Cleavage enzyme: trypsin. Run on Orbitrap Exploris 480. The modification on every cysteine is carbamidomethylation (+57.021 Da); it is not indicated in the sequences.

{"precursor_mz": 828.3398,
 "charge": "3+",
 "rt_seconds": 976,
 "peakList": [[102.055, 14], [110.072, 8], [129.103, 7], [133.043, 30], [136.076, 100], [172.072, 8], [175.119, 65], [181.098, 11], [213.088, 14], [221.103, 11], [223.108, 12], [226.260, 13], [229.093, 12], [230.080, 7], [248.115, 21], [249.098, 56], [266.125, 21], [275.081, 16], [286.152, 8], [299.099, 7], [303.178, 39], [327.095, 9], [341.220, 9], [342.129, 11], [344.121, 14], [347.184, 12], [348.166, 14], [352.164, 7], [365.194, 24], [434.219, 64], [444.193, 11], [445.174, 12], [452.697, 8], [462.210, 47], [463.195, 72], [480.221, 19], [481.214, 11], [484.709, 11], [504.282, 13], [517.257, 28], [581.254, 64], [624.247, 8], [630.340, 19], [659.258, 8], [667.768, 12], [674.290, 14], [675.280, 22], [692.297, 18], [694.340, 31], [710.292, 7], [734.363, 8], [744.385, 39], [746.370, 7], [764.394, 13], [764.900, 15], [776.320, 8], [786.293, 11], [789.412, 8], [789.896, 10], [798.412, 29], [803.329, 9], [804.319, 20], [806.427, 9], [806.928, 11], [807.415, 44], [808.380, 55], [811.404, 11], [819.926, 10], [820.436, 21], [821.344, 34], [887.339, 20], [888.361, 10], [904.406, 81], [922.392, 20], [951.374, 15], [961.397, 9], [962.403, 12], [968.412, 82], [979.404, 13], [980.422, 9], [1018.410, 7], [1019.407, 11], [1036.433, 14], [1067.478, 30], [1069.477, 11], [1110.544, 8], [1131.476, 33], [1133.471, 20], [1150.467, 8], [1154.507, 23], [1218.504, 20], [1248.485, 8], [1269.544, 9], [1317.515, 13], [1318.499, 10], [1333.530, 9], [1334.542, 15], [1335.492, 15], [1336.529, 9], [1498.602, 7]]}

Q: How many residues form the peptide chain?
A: 21 residues.

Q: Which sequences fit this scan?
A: QHVDPDETGGNDSYCNLM[Oxidation]MQR
ID confidence: probable

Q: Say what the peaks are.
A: {"102.06": "imm. E", "110.07": "imm. H", "133.04": "imm. C(cam)", "136.08": "imm. Y", "172.07": "internal-GN", "175.12": "y1", "213.09": "internal-DP", "229.09": "internal-GGN", "248.12": "b2-H2O", "249.10": "b2-NH3", "266.13": "b2", "275.08": "internal-CN", "286.15": "y2-NH3", "303.18": "y2", "342.13": "internal-PDE", "344.12": "internal-GGND", "347.18": "b3-H2O", "348.17": "b3-NH3", "352.16": "internal-HVD", "365.19": "b3", "434.22": "y3", "452.70": "b8-H2O²⁺", "462.21": "b4-H2O", "463.20": "b4-NH3", "480.22": "b4", "484.71": "y7²⁺", "517.26": "y4-CH4SO", "581.25": "y4", "624.25": "b12-H2O²⁺", "630.34": "y5-CH4SO", "667.77": "b13-H2O²⁺", "674.29": "b6-H2O", "675.28": "b6-NH3", "692.30": "b6", "694.34": "y5", "744.39": "y6-CH4SO", "803.33": "b7-H2O", "804.32": "b7-NH3", "808.38": "y6", "821.34": "b7", "922.39": "b8", "961.40": "b9-H2O", "968.41": "y7", "979.40": "b9", "1019.41": "b10-NH3", "1036.43": "b10", "1067.48": "y8-CH4SO", "1131.48": "y8", "1150.47": "b11", "1154.51": "y9-CH4SO", "1218.50": "y9", "1248.49": "b12-NH3", "1269.54": "y10-CH4SO", "1333.53": "y10"}

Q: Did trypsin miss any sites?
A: The peptide contains none.

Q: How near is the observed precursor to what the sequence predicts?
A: Theoretical m/z = 828.3389, thus error = +1.1 ppm.

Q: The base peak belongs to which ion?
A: The peak at m/z 136.076 is the ion imm. Y, which here means the immonium ion of tyrosine.

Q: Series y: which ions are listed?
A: y1, y2, y3, y4, y5, y6, y7, y8, y9 and y10.